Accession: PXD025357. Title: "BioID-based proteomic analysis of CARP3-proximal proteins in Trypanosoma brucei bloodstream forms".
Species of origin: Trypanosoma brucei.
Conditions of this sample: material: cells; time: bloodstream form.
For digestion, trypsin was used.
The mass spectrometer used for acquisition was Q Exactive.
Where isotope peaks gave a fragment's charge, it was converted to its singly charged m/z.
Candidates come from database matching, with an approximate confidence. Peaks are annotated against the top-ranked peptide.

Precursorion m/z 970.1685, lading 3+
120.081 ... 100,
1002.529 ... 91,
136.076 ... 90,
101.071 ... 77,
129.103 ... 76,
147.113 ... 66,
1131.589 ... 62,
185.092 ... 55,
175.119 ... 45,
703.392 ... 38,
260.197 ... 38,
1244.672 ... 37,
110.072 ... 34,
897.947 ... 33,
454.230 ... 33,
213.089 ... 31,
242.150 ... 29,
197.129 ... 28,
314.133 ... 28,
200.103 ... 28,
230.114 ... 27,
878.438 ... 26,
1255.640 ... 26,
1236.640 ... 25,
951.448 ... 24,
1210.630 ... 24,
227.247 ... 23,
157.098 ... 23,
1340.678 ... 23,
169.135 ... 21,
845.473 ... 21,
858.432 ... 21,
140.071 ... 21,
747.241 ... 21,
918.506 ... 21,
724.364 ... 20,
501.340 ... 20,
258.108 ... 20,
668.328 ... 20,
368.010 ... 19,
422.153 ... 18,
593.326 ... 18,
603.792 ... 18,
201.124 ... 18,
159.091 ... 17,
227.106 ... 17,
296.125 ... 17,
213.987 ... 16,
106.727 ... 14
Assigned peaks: a1 101.071 | imm. H 110.072 | y1-H2O 129.103 | y1 147.113 | b2-NH3 213.089 | b2 230.114 | y2 260.197 | b3-NH3 314.133 | y4 501.340 | b11-H2O++ 603.792 | y6 703.392 | b13-H2O++ 724.364 | y10 1131.589 | y11 1244.672
Suggested sequence: QTTESLQEVHAQLQALEDAISDQILK [fairly confident]
Calculated mass: 2907.4825 Da; Mass error: +0.4 ppm; Bond coverage: 7 of 25; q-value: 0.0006; Species: Trypanosoma brucei; Measured neutral mass: 2907.484 Da; Residues whose order the peaks leave open: Q1-T2, T3-A15, E17-I20, S21-D22, Q23-I24